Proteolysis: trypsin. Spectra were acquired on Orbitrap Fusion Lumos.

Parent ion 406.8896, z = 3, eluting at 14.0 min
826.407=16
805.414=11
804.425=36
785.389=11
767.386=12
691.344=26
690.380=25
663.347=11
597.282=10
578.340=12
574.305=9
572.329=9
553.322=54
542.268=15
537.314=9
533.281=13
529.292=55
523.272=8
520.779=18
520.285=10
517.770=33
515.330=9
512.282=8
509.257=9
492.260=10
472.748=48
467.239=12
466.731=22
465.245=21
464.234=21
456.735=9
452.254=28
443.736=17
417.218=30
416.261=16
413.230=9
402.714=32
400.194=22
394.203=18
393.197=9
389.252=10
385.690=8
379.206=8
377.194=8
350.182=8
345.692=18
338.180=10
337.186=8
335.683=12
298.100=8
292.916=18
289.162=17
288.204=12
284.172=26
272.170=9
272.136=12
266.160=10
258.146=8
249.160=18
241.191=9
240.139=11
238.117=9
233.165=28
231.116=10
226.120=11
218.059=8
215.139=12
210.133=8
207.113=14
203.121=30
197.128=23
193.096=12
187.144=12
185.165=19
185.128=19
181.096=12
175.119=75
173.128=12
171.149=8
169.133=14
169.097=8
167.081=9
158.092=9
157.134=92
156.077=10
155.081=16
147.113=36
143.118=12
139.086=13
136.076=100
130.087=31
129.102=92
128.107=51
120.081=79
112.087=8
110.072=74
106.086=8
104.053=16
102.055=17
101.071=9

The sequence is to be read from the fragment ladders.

The precursor, m/z 406.8896 with charge state 3+, has neutral mass 1217.647 Da.

y-ion ladder, read starting at the C-terminus, from H2O plus a proton (19.018):
y1 175.119: +156.101 = R
y2 288.204: +113.085 = L/I
y3 416.261: +128.057 = Q
y4 553.322: +137.061 = H
y5 690.380: +137.058 = H
y6 804.425: +114.045 = N
From: last y ion; to: whole peptide (MH+); difference: 414.23 = residues left unassigned

From these steps alone: [414.23 Da]NHHQLR. L is written for L/I.

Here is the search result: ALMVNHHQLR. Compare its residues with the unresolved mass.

414.23 = ALMV (calculated 414.230)
Peptide mass: 1217.645 Da (calculated).

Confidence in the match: 99%
Marked peaks: 175.119 = y1 +R | 288.204 = y2 +L | 416.261 = y3 +Q | 553.322 = y4 +H | 690.380 = y5 +H | 345.692 = y5²⁺ | 804.425 = y6 +N | 402.714 = y6²⁺ | 452.254 = y7²⁺ +V | 517.770 = y8²⁺ +M | 574.305 = y9²⁺ +L | 185.128 = b2 +AL | 158.092 = y1-NH3 | 394.203 = y6-NH3²⁺ | 443.736 = y7-NH3²⁺ | 509.257 = y8-NH3²⁺ | 785.389 = b7-H2O | 393.197 = b7-H2O²⁺ | 157.134 = a2 | 379.206 = HQL internal | 101.071 = immonium Q | 104.053 = immonium M | 110.072 = immonium H | 112.087 = immonium R-NH3